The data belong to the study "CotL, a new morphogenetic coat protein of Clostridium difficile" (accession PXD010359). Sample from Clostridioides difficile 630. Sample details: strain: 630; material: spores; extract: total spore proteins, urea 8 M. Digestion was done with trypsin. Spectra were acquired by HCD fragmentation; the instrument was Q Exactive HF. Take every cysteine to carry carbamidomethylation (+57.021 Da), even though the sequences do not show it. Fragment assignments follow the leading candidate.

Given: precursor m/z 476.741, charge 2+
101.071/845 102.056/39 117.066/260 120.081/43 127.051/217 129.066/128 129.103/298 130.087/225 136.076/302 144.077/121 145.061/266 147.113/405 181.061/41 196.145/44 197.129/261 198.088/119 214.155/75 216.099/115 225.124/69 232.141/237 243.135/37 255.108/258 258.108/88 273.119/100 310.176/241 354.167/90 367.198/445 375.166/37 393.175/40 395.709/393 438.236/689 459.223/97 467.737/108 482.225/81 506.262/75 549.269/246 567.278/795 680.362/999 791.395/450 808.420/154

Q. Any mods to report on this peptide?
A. No, none.

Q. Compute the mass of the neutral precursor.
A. The m/z less the proton mass (1.00728), all multiplied by 2, is 951.467 Da.

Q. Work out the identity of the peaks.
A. 147.113: y1 +K, 310.176: y2 +Y, 367.198: y3 +G, 438.236: y4 +A, 567.278: y5 +E, 680.362: y6 +I, 808.420: y7 +Q, 145.061: b2 +GS, 273.119: b3 +Q, 129.103: y1-H2O, 130.087: y1-NH3, 549.269: y5-H2O, 791.395: y7-NH3, 395.709: y7-H2O 2+, 127.051: b2-H2O, 255.108: b3-H2O, 117.066: a2, 467.737: precursor-H2O 2+, 129.066: int(AG), 198.088: int(SQ-H2O), 216.099: int(SQ), 225.124: int(IE-H2O), 243.135: int(IE), 258.108: int(EAG), 101.071: immonium Q, 102.056: immonium E, 136.076: immonium Y

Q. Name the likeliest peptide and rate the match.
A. GSQIEAGYK
Assignment confidence: 0.99

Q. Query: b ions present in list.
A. b2 and b3.